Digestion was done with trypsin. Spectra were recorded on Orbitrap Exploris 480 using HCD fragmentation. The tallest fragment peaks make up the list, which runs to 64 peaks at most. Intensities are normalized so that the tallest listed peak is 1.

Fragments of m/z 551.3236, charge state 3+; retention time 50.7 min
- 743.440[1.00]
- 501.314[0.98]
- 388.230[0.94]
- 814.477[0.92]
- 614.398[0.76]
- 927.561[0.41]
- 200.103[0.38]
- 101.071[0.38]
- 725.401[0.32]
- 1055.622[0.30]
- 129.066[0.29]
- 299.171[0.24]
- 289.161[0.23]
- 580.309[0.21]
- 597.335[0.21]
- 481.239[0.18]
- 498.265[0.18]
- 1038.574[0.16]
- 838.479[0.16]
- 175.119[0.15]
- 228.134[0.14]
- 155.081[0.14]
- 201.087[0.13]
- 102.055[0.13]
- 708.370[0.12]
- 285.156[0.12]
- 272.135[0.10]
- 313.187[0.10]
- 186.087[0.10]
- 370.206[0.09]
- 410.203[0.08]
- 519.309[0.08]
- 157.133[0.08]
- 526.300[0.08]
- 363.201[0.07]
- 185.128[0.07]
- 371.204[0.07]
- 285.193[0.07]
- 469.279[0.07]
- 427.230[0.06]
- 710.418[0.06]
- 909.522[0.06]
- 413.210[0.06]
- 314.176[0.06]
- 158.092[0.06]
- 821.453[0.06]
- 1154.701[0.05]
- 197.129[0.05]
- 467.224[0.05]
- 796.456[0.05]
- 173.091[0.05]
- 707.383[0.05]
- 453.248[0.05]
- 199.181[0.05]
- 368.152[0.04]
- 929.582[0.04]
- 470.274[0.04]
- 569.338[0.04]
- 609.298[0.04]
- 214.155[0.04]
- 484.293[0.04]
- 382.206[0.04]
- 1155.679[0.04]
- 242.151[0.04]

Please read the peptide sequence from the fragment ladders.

The precursor ion (m/z 551.3236, charge 3+) has a neutral mass of 1650.949 Da.

y ions in order from the C-terminus, measured from water plus a proton (19.018):
y1 175.119: +156.101 = R
y2 289.161: +114.042 = N
y3 388.230: +99.069 = V
y4 501.314: +113.084 = L/I
y5 614.398: +113.084 = L/I
y6 743.440: +129.042 = E
y7 814.477: +71.037 = A
y8 927.561: +113.084 = L/I
y9 1055.622: +128.061 = Q
Delta mass, final y ion to intact peptide (MH+): 596.33 = an unread stretch

Series: b; read from: N-terminus; start: a proton (1.007):
b(n) 129.066: +128.059 = a gap, perhaps Q, or A + G
b(n) 200.103: +71.037 = A
b(n) 313.187: +113.084 = L/I
b(n) 427.230: +114.043 = N
b(n) 498.265: +71.035 = A
b(n) 597.335: +99.070 = V
b(n) 838.479: +241.144 = a gap, perhaps L/I + Q
b(n) 909.522: +71.043 = A

The steps fix {128.059}ALNAVQLAELLVNR, where a mass stands for residues that they leave open. Read L as L or I.

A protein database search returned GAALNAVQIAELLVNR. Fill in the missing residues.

Gap 128.059 -> GA (128.059)
Peptide mass: 1650.942 Da (calculated).

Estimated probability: 0.99
Matched peaks:
| m/z | ion |
|---|---|
| 101.071 | a2 |
| 102.055 | immonium E |
| 129.066 | b2 |
| 157.133 | internal-AL-CO |
| 158.092 | y1-NH3 |
| 173.091 | internal-AE-CO |
| 175.119 | y1 |
| 185.128 | internal-AL |
| 186.087 | internal-NA |
| 200.103 | b3 |
| 201.087 | internal-AE |
| 214.155 | internal-QI-CO |
| 228.134 | internal-LN |
| 242.151 | internal-QI |
| 272.135 | y2-NH3 |
| 285.156 | internal-NAV |
| 285.193 | a4 |
| 289.161 | y2 |
| 299.171 | internal-ALN |
| 313.187 | b4 |
| 370.206 | internal-AALN |
| 371.204 | y3-NH3 |
| 388.230 | y3 |
| 410.203 | b5-NH3 |
| 427.230 | b5 |
| 470.274 | a6 |
| 481.239 | b6-NH3 |
| 498.265 | b6 |
| 501.314 | y4 |
| 519.309 | y9-H2O++ |
| 569.338 | y10-NH3++ |
| 580.309 | b7-NH3 |
| 597.335 | b7 |
| 614.398 | y5 |
| 707.383 | b8-H2O |
| 708.370 | b8-NH3 |
| 743.440 | y6 |
| 814.477 | y7 |
| 821.453 | b9-NH3 |
| 838.479 | b9 |
| 909.522 | b10 |
| 927.561 | y8 |
| 1055.622 | y9 |